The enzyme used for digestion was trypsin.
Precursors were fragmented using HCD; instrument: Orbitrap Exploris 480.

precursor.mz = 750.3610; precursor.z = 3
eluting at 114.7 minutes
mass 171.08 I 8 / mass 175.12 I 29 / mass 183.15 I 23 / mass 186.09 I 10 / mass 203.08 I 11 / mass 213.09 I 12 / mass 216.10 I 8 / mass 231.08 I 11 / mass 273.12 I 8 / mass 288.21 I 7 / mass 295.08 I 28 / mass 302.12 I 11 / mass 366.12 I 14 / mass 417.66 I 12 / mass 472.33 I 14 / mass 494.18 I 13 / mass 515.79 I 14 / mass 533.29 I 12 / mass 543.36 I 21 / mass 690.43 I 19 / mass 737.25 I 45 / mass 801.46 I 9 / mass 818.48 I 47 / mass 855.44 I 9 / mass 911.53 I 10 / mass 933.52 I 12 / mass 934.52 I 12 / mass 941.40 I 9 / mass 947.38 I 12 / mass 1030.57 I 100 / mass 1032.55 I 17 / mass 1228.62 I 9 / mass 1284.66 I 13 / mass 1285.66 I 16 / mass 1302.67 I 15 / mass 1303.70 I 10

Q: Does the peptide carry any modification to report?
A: Yes. Modification list: oxidation on M1 and oxidation on M2.

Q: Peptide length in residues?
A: Residues: 21.

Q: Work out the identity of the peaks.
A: 175.12: y1+ +R | 288.21: y2+ +I | 472.33: y4+ +AL | 543.36: y5+ +A | 690.43: y6+ +F | 818.48: y7+ +Q | 933.52: y8+ +D | 1030.57: y9+ +P | 515.79: y9++ | 1302.67: y12+ +GNT | 295.08: b2+ +M(ox)M(ox) | 366.12: b3+ +A | 494.18: b4+ +Q | 737.25: b7+ +GAD | 947.38: b9+ +PI | 801.46: y7-NH3+ | 1228.62: y11-NH3+ | 1284.66: y12-H2O+ | 1285.66: y12-NH3+ | 231.08: b2-CH4SO+ | 302.12: b3-CH4SO+ | 186.09: int QG | 213.09: int DP | 216.10: int NT | 273.12: int GNT | 934.52: y8+ iso1

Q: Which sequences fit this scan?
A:
  M(ox)M(ox)AQGADPIGNTPDQFAALIR (confident)

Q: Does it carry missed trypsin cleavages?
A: Missed sites: 0.

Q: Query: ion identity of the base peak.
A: At m/z 1030.57: y9+, corresponding to the last 9 residues (PDQFAALIR), charge 1+.

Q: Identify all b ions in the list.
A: b2, b3, b4, b7 and b9.